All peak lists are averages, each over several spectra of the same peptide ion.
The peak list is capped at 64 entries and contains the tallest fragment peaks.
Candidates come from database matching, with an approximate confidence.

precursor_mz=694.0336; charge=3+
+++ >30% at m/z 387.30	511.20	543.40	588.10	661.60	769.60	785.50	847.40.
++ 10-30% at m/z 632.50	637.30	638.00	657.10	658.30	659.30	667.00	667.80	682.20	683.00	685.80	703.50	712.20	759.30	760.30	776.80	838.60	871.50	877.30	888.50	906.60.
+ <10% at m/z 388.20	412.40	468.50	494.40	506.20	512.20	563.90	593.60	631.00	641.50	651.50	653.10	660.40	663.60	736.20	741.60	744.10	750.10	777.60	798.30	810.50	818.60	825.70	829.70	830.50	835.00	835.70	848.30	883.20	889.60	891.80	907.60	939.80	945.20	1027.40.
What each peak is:
  387.30 y3+ +PDR
  543.40 y5+ +GV
  877.30 y8+ +GNY
  588.10 y11++ +PTV
  661.60 y12++ +F
  712.20 y13++ +T
  785.50 y14++ +F
  835.00 y15++ +V
  891.80 y16++ +L
  511.20 b5+
  658.30 b6+ +F
  759.30 b7+ +T
  906.60 b8+ +F
  631.00 b12++
  769.60 b14++ +NY
  847.40 b16++ +GV
  888.50 b8-H2O+
  838.60 b16-H2O++
  388.20 y3+ 13C
  512.20 b5+ 13C
  760.30 b7+ 13C
  889.60 b8-H2O+ 13C
  907.60 b8+ 13C
Candidate sequences: {"GQILVFTFPTVGNYGVPDR": "99%"}
Modified residues: none | Backbone bonds with an ion: 10 of 18 | Protein: Multifunctional protein ura1 (ura1, Q09794) | Organism: Schizosaccharomyces pombe | Residues whose order the peaks leave open: G1-I3, P9-V11, N13-Y14, G15-V16, P17-R19

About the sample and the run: Origin (species): Schizosaccharomyces pombe. The fragmentation method was CID. Fragment m/z values are accurate only to about 0.5.